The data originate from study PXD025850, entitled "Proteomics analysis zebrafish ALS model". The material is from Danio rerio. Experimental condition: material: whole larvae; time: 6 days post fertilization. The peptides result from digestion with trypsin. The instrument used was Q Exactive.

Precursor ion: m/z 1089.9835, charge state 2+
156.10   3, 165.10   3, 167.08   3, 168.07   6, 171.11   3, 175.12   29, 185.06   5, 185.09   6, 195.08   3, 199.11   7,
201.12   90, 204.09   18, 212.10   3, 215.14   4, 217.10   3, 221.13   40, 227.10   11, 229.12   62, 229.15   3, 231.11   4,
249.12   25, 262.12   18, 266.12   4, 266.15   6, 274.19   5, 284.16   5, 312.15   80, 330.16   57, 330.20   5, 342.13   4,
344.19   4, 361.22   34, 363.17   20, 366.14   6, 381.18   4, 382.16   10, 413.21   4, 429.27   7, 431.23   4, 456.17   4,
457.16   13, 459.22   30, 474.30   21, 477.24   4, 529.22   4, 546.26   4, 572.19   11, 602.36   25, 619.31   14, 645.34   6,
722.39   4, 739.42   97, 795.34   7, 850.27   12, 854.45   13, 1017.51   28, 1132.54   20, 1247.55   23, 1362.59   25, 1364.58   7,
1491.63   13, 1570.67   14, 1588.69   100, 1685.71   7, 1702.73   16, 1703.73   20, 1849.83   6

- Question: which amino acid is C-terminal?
  R (arginine).

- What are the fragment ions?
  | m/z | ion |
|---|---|
| 175.12 | y1 |
| 199.11 | internal PE-CO |
| 201.12 | a2 |
| 212.10 | internal NP |
| 215.14 | internal IT |
| 221.13 | internal TF-CO |
| 227.10 | internal PE |
| 229.12 | b2 |
| 231.11 | internal TF-H2O |
| 249.12 | internal TF |
| 262.12 | internal FN |
| 266.12 | internal HQ |
| 274.19 | y2 |
| 312.15 | b3-H2O |
| 330.16 | b3 |
| 342.13 | internal PED |
| 344.19 | y3-NH3 |
| 361.22 | y3 |
| 363.17 | internal TFN |
| 457.16 | internal PEDD |
| 459.22 | b4-H2O |
| 474.30 | y4 |
| 477.24 | b4 |
| 602.36 | y5 |
| 722.39 | y6-NH3 |
| 739.42 | y6 |
| 854.45 | y7 |
| 1017.51 | y8 |
| 1132.54 | y9 |
| 1247.55 | y10 |
| 1362.59 | y11 |
| 1491.63 | y12 |
| 1570.67 | y13-H2O |
| 1588.69 | y13 |
| 1685.71 | y14-NH3 |
| 1702.73 | y14 |
| 1703.73 | y14 iso1 |

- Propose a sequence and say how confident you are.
  DITFNPEDDDYDHQLSVR
Chance of being right: 0.99
Other contenders: none close

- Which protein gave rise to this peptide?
  Nucleophosmin (npm1a, E7FCU0), residues 22 to 39.